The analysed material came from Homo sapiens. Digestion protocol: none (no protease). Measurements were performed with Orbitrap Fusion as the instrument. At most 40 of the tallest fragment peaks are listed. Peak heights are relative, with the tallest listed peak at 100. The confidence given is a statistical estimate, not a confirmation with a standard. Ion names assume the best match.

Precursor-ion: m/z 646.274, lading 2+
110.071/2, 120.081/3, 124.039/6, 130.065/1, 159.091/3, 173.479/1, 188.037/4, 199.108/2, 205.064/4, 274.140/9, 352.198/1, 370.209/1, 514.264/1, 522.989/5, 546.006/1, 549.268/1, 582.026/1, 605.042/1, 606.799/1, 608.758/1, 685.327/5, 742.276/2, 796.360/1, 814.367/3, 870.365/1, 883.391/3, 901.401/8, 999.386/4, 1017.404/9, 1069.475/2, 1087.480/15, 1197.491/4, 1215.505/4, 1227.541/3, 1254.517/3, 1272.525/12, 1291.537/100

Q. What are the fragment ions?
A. y3 +HTI 370.209; y5 +GS 514.264; y7 +GN 685.327; y8 +E 814.367; y9 +S 901.401; y10 +W 1087.480; b2 +GM(+15.99) 205.064; y3-H2O 352.198; y8-H2O 796.360; y9-H2O 883.391; y10-H2O 1069.475; y11-H2O(2+) 608.758; precursor 1291.537; imm(H) 110.071; imm(W) 159.091

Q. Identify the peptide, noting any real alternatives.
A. GM(+15.99)WSEGNGSHTI (prob. 99%)